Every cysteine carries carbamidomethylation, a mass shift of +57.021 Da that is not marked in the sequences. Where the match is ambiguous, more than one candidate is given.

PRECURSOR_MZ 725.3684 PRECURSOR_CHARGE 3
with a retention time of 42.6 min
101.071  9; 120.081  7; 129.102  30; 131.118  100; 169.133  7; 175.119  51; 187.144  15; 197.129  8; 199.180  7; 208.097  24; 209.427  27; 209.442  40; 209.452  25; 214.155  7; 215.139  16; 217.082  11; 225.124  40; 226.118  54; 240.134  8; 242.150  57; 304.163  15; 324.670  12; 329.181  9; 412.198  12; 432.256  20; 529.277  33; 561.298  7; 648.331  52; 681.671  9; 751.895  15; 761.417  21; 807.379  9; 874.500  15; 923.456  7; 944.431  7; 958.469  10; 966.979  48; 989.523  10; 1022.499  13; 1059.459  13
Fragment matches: 175.119 is y1 +R, 304.163 is y2 +E, 432.256 is y3 +K, 561.298 is y4 +E, 648.331 is y5 +S, 324.670 is y5^2, 761.417 is y6 +L, 874.500 is y7 +L, 989.523 is y8 +D, 751.895 is y12^2, 923.456 is y15^2 +EVD, 966.979 is y16^2 +S, 242.150 is b2 +LQ, 329.181 is b3 +S, 958.469 is y16-NH3^2, 1022.499 is y17-NH3^2, 225.124 is b2-NH3, 214.155 is a2, 217.082 is internal SE, 101.071 is immonium Q
Putative peptide: LQSEVDRLEDDLLSEKER - 99%
Formula: C90H152N26O36; Monoisotopic mass: 2173.0863 Da; Share of listed intensity explained: 49%; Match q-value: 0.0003; Order taken from the database: L1-Q2, E4-D6, R7-D10

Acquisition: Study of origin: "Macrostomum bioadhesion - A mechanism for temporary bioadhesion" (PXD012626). organism=Macrostomum lignano. Sample details: strain: DV1. The protein sample was treated with trypsin for digestion. Spectra were acquired by HCD fragmentation; the instrument was Q Exactive.